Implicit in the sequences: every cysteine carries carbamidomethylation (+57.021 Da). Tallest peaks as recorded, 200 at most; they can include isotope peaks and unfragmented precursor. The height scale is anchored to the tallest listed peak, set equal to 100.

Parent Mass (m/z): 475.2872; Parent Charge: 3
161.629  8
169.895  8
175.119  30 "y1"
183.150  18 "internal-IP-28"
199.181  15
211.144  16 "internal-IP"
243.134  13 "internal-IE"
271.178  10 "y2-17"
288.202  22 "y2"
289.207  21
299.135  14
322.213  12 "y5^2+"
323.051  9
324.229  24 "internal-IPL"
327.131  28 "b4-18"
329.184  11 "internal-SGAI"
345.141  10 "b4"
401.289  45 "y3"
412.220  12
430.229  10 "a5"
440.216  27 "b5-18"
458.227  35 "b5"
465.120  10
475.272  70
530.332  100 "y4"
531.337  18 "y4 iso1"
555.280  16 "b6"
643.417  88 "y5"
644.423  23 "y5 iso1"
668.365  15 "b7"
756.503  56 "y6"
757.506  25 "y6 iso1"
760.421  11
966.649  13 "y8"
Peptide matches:
- ESGAIPLLIELLR (99%)
Formula: C65H114N16O19
Theoretical neutral mass: 1422.8446 Da
Precursor mass error: -3.4 ppm
Bond coverage: 9 of 12
Order not shown by the fragments: E1-A4

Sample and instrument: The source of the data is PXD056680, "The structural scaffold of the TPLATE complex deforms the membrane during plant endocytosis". The sample material stems from Arabidopsis thaliana. Protease for the digest: trypsin.